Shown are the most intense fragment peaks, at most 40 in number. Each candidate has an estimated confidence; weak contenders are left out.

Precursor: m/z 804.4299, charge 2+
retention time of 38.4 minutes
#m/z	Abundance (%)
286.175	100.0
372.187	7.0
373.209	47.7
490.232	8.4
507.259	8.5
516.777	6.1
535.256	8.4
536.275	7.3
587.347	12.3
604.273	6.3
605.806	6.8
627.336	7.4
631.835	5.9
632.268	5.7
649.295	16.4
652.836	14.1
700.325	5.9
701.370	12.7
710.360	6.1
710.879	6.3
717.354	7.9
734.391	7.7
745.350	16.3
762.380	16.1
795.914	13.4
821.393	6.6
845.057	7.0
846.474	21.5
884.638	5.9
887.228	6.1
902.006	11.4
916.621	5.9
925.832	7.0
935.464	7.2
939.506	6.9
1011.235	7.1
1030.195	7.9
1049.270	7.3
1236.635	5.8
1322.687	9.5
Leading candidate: ISGNYNLKTLMSPLG
Conf.: confident
Backbone bonds with an ion: 7 of 14 | Protein match: Alpha-1-antitrypsin 1-4 (Serpina1d, Q00897) | Location: 311-325 | Measured neutral mass: 1606.845 Da
Peak assignments: 286.175 [y3], 373.209 [y4], 846.474 [y8], 372.187 [b4], 535.256 [b5], 649.295 [b6], 762.380 [b7], 1322.687 [b12], 710.360 [b13²⁺], 632.268 [b6-NH3], 745.350 [b7-NH3], 652.836 [b12-H2O²⁺], 701.370 [b13-H2O²⁺], 507.259 [a5], 795.914 [p-NH3²⁺]

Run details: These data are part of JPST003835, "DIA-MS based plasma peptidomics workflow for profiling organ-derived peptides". Sample: Mus musculus. Sample conditions: material: plasma; extract: endogenous peptide extract. No protease step here; the peptides were measured undigested. MS/MS acquired on timsTOF HT.